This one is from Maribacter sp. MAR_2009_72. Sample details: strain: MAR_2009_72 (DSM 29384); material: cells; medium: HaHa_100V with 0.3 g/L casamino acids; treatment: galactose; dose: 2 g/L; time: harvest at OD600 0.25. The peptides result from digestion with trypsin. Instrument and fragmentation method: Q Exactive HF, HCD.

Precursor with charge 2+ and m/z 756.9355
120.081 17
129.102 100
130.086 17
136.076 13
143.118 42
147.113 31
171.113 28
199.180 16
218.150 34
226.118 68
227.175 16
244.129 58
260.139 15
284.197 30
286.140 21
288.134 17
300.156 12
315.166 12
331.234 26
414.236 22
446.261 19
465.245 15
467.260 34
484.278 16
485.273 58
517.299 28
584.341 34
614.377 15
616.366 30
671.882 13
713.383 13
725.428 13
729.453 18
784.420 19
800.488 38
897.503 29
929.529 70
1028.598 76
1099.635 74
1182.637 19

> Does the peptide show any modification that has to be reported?
No modifications to list.

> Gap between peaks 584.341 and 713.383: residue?
Subtraction gives 129.042, which matches the residue mass of glutamate (E) (129.043).

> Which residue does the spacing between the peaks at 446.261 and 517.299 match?
It works out to 71.038, which fits alanine (A) (residue mass 71.037).

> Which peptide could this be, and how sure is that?
#1 GIDKAVEAIVADLAK: firm, 99%

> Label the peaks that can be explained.
129.102 (y1-H2O+) | 130.086 (y1-NH3+) | 143.118 (a2+) | 147.113 (y1+) | 171.113 (b2+) | 218.150 (y2+) | 244.129 (internal-DK) | 284.197 (internal-AIV) | 286.140 (b3+) | 300.156 (internal-AVE) | 315.166 (internal-DKA) | 331.234 (y3+) | 414.236 (b4+) | 446.261 (y4+) | 467.260 (b5-H2O+) | 485.273 (b5+) | 517.299 (y5+) | 584.341 (b6+) | 616.366 (y6+) | 671.882 (y13++) | 713.383 (b7+) | 729.453 (y7+) | 784.420 (b8+) | 800.488 (y8+) | 897.503 (b9+) | 929.529 (y9+) | 1028.598 (y10+) | 1099.635 (y11+) | 1182.637 (b12+)